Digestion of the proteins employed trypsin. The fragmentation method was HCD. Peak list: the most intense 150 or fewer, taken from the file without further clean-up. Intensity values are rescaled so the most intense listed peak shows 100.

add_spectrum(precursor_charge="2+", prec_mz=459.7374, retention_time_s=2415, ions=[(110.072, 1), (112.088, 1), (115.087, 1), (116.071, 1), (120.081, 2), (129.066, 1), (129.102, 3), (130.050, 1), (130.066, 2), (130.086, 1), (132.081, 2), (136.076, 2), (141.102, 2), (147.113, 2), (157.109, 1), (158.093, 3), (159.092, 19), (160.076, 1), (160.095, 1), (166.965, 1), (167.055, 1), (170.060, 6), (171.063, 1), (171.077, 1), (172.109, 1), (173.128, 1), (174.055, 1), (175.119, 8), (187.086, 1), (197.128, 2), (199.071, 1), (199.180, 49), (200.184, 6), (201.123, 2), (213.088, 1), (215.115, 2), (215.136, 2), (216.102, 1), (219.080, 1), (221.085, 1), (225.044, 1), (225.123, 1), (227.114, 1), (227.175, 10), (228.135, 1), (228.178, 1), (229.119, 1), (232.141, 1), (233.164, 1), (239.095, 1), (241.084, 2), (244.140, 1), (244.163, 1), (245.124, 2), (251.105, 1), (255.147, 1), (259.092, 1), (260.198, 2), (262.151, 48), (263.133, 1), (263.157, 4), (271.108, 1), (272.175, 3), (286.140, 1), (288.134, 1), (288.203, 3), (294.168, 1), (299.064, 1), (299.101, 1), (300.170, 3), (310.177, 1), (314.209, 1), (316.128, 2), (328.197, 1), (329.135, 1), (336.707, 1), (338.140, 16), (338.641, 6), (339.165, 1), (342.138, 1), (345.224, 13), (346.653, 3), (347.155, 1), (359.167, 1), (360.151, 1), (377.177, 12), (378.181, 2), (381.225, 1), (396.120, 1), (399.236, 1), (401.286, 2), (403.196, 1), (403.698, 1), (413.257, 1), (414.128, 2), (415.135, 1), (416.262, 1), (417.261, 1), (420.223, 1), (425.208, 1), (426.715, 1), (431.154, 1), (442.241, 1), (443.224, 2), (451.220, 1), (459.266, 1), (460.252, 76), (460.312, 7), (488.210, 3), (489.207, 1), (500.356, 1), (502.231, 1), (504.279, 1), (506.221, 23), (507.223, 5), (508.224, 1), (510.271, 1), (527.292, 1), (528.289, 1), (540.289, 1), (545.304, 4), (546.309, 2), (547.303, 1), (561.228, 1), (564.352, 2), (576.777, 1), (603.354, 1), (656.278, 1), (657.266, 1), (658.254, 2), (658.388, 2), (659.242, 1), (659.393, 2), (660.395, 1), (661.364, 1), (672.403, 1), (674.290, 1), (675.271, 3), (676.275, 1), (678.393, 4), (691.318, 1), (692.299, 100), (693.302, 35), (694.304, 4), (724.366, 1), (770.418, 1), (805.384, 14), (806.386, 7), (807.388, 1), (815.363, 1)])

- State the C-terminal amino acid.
  Arginine, written R.

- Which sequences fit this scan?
  LLWQ(deam)DSR
Assignment confidence: secure

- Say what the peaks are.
  m/z 112.088: imm(R-NH3)
m/z 157.109: y1-H2O
m/z 158.093: y1-NH3
m/z 159.092: imm(W)
m/z 160.095: imm(W) 13C
m/z 175.119: y1
m/z 199.180: a2
m/z 200.184: a2 13C
m/z 227.175: b2
m/z 228.178: b2 13C
m/z 244.140: y2-H2O
m/z 245.124: y2-NH3
m/z 262.151: y2
m/z 272.175: LW-CO internal
m/z 288.134: WQ(deam)-CO internal
m/z 300.170: LW internal
m/z 316.128: WQ(deam) internal
m/z 338.140: y5-NH3++
m/z 338.641: y5-NH3++ 13C
m/z 346.653: y5++
m/z 347.155: y5++ 13C
m/z 359.167: y3-H2O
m/z 360.151: y3-NH3
m/z 377.177: y3
m/z 378.181: y3 13C
m/z 403.196: y6++
m/z 403.698: y6++ 13C
m/z 413.257: b3
m/z 431.154: WQ(deam)D internal
m/z 451.220: precursor-NH3++
m/z 488.210: y4-H2O
m/z 506.221: y4
m/z 507.223: y4 13C
m/z 508.224: y4 13C2
m/z 674.290: y5-H2O
m/z 675.271: y5-NH3
m/z 676.275: y5-NH3 13C
m/z 692.299: y5
m/z 693.302: y5 13C
m/z 694.304: y5 13C2
m/z 805.384: y6
m/z 806.386: y6 13C
m/z 807.388: y6 13C2

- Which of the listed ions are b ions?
  b2 and b3.

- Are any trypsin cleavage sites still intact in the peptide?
  None.

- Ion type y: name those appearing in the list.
  y1, y2, y3, y4, y5 and y6.